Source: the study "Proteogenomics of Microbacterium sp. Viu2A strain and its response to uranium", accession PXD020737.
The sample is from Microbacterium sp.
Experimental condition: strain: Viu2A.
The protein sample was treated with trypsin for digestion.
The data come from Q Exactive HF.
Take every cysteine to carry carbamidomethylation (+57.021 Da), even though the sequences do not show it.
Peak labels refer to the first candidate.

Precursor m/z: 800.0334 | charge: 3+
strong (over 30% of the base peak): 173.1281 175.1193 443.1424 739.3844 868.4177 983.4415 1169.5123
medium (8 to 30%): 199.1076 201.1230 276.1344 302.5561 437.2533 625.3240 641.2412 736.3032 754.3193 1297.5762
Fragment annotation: 1169.5123 = y9 | 173.1281 = a2 | 443.1424 = int PDDD | 983.4415 = y8 | 868.4177 = y7 | 175.1193 = y1 | 739.3844 = y6 | 276.1344 = int FQ | 1297.5762 = y10 | 625.3240 = y5 | 437.2533 = y3 | 641.2412 = int PTPDDD | 201.1230 = b2 | 199.1076 = int PT
Putative peptide: SLPTPDDDIFQWDENSTYVR
ID confidence: 90%
Competing matches: none
PTMs: none
Theoretical neutral mass: 2397.0761 Da
Explained intensity: 90%
Bond coverage: 9 of 19
Measured neutral mass: 2397.078 Da
Order not shown by the fragments: S1-L2, P3-F10, S16-T17, Y18-V19